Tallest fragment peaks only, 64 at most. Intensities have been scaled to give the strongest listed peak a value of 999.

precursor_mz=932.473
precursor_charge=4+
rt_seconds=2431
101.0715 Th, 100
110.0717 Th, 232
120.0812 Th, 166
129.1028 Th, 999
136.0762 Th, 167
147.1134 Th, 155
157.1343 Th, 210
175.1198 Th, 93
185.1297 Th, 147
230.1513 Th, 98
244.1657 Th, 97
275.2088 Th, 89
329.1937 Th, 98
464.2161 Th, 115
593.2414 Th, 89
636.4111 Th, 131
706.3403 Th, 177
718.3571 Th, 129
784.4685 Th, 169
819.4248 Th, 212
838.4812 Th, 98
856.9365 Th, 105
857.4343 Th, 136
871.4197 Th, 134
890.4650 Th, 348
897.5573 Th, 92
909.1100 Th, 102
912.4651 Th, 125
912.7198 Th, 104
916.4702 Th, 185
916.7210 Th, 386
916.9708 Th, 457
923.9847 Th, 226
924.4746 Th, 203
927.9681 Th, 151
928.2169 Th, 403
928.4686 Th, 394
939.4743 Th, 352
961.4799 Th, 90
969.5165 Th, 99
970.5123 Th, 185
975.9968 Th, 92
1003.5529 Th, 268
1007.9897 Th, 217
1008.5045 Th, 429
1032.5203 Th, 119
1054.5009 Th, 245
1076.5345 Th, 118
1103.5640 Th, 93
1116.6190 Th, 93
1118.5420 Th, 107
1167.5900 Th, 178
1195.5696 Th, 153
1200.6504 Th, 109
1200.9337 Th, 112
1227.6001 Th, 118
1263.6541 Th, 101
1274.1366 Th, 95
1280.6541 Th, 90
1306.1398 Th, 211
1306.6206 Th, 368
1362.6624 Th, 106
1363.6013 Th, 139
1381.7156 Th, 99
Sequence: KYGDEILALLGTADDHPVLHEM(ox)WHMSDLFTKK
Confidence: likely, 80%
Runners-up: KYGDEILALLGTADDHPVLHEMWHM(ox)SDLFTKK [long shot, 10%]
The doubt is over which residue is modified.
Source protein: Pyruvate:ferredoxin oxidoreductase (poR, Q726T1); Taxon: Nitratidesulfovibrio vulgaris
Peak annotations for the first candidate:
* 110.0717 = imm. H
* 120.0812 = imm. F
* 129.1028 = y1-H2O
* 136.0762 = imm. Y
* 147.1134 = y1
* 275.2088 = y2
* 464.2161 = b4
* 636.4111 = y5
* 706.3403 = b6
* 819.4248 = b7
* 838.4812 = y7
* 856.9365 = b16 2+
* 857.4343 = b16 2+ iso1
* 890.4650 = b8
* 916.4702 = p-CH4SO 4+
* 916.7210 = p-CH4SO 4+ iso1
* 916.9708 = p-CH4SO 4+ iso2
* 927.9681 = p-H2O 4+
* 928.2169 = p-NH3 4+
* 928.4686 = p-NH3 4+ iso1
* 969.5165 = y8
* 975.9968 = y16-CH4SO 2+
* 1003.5529 = b9
* 1007.9897 = y16 2+
* 1076.5345 = y17 2+
* 1116.6190 = b10
* 1362.6624 = y23 2+

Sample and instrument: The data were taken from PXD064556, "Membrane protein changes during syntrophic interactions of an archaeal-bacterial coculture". The study's record names Nitratidesulfovibrio vulgaris str. Hildenborough and Methanococcus maripaludis S2. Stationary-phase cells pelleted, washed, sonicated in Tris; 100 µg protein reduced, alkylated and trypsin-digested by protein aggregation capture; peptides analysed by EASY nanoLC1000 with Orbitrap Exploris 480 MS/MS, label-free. Recorded for this sample: material: whole cells; medium: CCMA medium, anaerobic, 37 °C; time: stationary phase. Protease for the digest: trypsin. MS2 spectra: HCD, acquired on Orbitrap Exploris 480.